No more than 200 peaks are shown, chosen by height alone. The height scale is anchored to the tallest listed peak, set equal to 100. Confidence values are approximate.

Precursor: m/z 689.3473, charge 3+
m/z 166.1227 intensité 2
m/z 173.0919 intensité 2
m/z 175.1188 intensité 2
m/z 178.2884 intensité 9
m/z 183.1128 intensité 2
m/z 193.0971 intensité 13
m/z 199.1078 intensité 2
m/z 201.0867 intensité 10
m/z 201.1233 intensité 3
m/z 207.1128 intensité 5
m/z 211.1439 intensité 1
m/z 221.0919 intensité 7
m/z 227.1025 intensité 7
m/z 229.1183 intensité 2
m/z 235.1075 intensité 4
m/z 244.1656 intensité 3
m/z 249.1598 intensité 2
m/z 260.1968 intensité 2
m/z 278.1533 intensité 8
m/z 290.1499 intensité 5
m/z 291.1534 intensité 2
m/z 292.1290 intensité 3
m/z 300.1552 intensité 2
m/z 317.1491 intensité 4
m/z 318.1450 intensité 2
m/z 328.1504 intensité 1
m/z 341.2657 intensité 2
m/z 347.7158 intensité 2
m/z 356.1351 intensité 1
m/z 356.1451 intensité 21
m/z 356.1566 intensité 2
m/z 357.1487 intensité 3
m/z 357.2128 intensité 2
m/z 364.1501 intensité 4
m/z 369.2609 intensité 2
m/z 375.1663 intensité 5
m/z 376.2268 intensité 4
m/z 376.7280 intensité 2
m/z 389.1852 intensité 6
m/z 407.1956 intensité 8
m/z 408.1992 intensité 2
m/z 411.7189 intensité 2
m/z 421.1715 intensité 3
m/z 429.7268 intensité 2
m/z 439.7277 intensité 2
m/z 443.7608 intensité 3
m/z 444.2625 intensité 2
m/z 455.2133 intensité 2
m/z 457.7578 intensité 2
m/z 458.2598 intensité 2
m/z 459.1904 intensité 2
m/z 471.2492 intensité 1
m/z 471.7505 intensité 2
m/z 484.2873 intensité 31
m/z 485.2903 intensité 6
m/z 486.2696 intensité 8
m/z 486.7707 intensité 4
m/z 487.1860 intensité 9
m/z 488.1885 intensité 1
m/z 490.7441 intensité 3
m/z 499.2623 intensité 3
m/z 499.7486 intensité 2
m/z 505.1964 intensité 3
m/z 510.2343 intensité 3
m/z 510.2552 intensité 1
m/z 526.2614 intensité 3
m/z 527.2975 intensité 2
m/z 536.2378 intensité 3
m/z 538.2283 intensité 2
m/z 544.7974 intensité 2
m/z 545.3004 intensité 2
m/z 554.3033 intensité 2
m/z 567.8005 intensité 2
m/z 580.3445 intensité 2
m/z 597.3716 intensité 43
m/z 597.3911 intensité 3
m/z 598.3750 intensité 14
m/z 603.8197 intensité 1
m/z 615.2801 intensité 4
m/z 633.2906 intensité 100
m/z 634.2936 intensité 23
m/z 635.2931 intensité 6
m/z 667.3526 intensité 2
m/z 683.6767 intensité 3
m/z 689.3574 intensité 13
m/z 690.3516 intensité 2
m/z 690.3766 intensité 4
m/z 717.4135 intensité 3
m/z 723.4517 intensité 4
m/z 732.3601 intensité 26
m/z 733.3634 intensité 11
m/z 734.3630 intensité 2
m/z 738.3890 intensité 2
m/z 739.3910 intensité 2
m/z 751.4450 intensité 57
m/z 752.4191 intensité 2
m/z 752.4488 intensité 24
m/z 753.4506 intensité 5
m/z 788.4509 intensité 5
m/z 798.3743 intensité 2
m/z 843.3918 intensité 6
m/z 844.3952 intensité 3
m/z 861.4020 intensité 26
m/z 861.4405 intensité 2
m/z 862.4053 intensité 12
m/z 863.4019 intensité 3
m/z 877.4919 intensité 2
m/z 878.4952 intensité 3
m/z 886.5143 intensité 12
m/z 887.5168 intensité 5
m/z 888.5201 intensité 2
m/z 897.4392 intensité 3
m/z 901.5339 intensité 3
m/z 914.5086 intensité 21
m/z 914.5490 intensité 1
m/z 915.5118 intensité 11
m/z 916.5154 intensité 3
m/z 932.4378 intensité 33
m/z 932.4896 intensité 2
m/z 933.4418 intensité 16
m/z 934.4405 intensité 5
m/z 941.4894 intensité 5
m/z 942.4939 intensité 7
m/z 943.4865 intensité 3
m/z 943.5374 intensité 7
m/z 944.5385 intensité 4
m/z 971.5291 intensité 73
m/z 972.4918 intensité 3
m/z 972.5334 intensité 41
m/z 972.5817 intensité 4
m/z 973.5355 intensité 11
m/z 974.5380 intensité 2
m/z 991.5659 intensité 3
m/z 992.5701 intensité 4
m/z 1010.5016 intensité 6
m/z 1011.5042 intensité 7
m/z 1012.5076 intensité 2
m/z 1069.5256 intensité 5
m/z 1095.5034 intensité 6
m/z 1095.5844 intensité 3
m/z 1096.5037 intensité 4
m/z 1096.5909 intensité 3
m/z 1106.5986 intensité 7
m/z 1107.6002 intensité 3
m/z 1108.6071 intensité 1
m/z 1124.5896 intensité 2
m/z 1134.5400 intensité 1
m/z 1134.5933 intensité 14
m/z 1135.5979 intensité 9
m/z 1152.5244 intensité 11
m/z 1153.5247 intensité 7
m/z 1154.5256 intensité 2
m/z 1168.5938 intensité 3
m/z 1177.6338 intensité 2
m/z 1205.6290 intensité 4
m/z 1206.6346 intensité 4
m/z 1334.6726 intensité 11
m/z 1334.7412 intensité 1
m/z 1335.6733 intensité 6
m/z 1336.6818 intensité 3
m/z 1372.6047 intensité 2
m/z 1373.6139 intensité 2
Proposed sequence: RLVDLPGYGYAEVPEEMK (very strong)
Molecular formula: C93H144N22O29S; Theoretical neutral mass: 2065.0190 Da; Bond coverage: 14 of 17; Protein: Probable GTP-binding protein EngB (engB, Q8X8H0); Location: 75-92; Neutral mass: 2065.020 Da; Order not shown by the fragments: R1-V3, M17-K18
Annotation:
* 633.29 = y5
* 971.53 = b9
* 751.45 = b7
* 597.37 = b5
* 972.53 = b9 M+1
* 932.44 = y8
* 484.29 = b4
* 861.40 = y7
* 732.36 = y6
* 752.45 = b7 M+1
* 634.29 = y5 M+1
* 914.51 = b8
* 356.15 = internal PEE
* 933.44 = y8 M+1
* 598.38 = b5 M+1
* 1134.59 = b10
* 193.10 = internal GY-CO
* 886.51 = a8
* 862.41 = y7 M+1
* 1334.67 = b12
* 973.54 = b9 M+2
* 1152.52 = y10
* 733.36 = y6 M+1
* 915.51 = b8 M+1
* 201.09 = internal AE
* 487.19 = internal PEEM
* 1135.60 = b10 M+1
* 407.20 = y3
* 278.15 = y2
* 486.27 = b9^2
* 1106.60 = a10
* 221.09 = internal GY
* 1153.52 = y10 M+1
* 227.10 = internal PE
* 943.54 = a9
* 389.19 = y3-H2O
* 1095.50 = y9
* 1335.67 = b12 M+1
* 485.29 = b4 M+1
* 635.29 = y5 M+2
* 843.39 = y7-H2O
* 887.52 = a8 M+1
* 375.17 = internal PGYG
* 934.44 = y8 M+2
* 207.11 = internal YA-CO
* 753.45 = b7 M+2
* 486.77 = b9^2 M+1
* 1206.63 = b11 M+1
* 1205.63 = b11
* 1096.50 = y9 M+1
* 235.11 = internal YA
* 364.15 = internal YAE
* 615.28 = y5-H2O
* 723.45 = a7
* 376.23 = b7^2
* 944.54 = a9 M+1
* 317.15 = y5^2
* 683.68 = parent-NH3^3
* 357.15 = internal PEE M+1
* 1107.60 = a10 M+1
* 292.13 = internal GYA
* 916.52 = b8 M+2
* 201.12 = internal DL-CO
* 863.40 = y7 M+2
* 536.24 = y4
* 421.17 = internal GYAE
* 1336.68 = b12 M+2
* 844.40 = y7-H2O M+1
* 1372.60 = y12
* 455.21 = internal EVPE
* 1154.53 = y10 M+2
* 457.76 = b8^2
* 567.80 = b10^2
* 734.36 = y6 M+2
* 1177.63 = a11
* 173.09 = internal AE-CO
* 318.15 = internal PGY
* 369.26 = b3
* 300.16 = internal AEV
* 888.52 = a8 M+2
* 580.34 = b5-NH3
* 408.20 = y3 M+1
* 974.54 = b9 M+3
* 347.72 = b6^2
* 376.73 = b7^2 M+1
* 458.26 = b8^2 M+1
* 1373.61 = y12 M+1
* 199.11 = internal PE-CO
* 538.23 = internal PGYGY
* 341.27 = a3
* 229.12 = internal DL
* 211.14 = internal LP
* 1108.61 = a10 M+2
* 488.19 = internal PEEM M+1

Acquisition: The sample was prepared from Escherichia coli. The study develops and validates false-discovery-rate estimation for protein-protein interactions identified by crosslinking mass spectrometry in E. coli. In this dataset, complexes affinity-purified from E. coli K12 strains with endogenously SPA-tagged RpoB, NusG or YacL were crosslinked with the photoactivatable crosslinker sulfo-SDA. Crosslinked peptides were separated by size exclusion and acquired per fraction in duplicate injections to map the binding site of YacL on RNA polymerase. Sample details: run type: fraction series; strain: K12; material: affinity pull-down eluate from cell lysate; genotype: SPA-tagged nusG; treatment: anti-FLAG pull-down, bait NusG; extract: sulfo-SDA crosslinked tryptic peptides, peptide size exclusion fraction; fraction: SEC fraction 08. Proteolysis was carried out with trypsin. Instrument | Orbitrap Fusion Lumos.